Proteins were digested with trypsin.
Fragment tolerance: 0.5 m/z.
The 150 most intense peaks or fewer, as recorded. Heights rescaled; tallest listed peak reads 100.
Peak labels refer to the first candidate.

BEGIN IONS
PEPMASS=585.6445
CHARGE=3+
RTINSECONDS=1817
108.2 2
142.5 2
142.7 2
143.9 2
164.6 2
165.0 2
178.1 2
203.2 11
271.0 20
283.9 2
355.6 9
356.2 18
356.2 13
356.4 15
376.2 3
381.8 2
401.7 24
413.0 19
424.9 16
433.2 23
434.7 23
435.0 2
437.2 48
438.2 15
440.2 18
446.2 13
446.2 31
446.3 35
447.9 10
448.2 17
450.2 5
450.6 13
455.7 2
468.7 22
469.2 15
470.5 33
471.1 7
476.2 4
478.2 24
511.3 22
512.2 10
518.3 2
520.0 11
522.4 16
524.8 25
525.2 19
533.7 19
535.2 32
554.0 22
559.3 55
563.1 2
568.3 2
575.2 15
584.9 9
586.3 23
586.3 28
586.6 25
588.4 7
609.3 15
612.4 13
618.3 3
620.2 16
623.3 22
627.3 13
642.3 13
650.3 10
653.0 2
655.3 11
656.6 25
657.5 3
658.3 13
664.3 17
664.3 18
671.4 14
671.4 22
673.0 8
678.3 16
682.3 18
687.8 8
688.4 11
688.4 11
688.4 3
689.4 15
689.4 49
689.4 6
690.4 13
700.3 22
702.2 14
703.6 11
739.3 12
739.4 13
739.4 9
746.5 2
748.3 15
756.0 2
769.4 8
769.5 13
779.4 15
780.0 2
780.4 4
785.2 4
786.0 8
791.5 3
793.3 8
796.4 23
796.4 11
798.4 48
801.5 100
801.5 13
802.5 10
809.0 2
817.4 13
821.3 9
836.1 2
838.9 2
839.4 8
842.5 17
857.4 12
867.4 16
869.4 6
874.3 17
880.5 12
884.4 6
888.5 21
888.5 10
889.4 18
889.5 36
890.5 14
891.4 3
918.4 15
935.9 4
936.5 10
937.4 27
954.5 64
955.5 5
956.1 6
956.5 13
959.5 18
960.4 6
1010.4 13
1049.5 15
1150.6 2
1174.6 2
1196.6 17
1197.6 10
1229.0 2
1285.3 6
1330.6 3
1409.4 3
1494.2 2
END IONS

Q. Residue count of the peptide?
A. Number of residues: 18.

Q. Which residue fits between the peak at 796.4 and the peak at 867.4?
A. The observed gap, 71.0, agrees with the residue mass of alanine (A), 71.0.

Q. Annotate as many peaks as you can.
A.
446.3 → y(4)
559.3 → y(5) +L
688.4 → y(6) +E
801.5 → y(7) +L
888.5 → y(8) +S
959.5 → y(9) +A
437.2 → b(4)
682.3 → b(7) +STG
739.4 → b(8) +G
796.4 → b(9) +G
867.4 → b(10) +A
434.7 → b(10)^2
954.5 → b(11) +S
478.2 → b(11)^2
1196.6 → b(13) +LE
655.3 → b(14)^2 +L
671.4 → y(6)-NH3
664.3 → b(7)-H2O
936.5 → b(11)-H2O
468.7 → b(11)-H2O^2
1049.5 → b(12)-H2O
525.2 → b(12)-H2O^2
438.2 → b(4) M+1
955.5 → b(11) M+1
960.4 → y(9) M+1
1197.6 → b(13) M+1

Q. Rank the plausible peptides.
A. VTHVSTGGGASLELLEGK
Probability: 99%
Competing matches: none found

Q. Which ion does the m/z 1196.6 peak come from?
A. m/z 1196.6, ion b(13), the first 13 residues (VTHVSTGGGASLE), charge 1+.

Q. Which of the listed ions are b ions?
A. b4, b7, b8, b9, b10, b11, b13 and b14.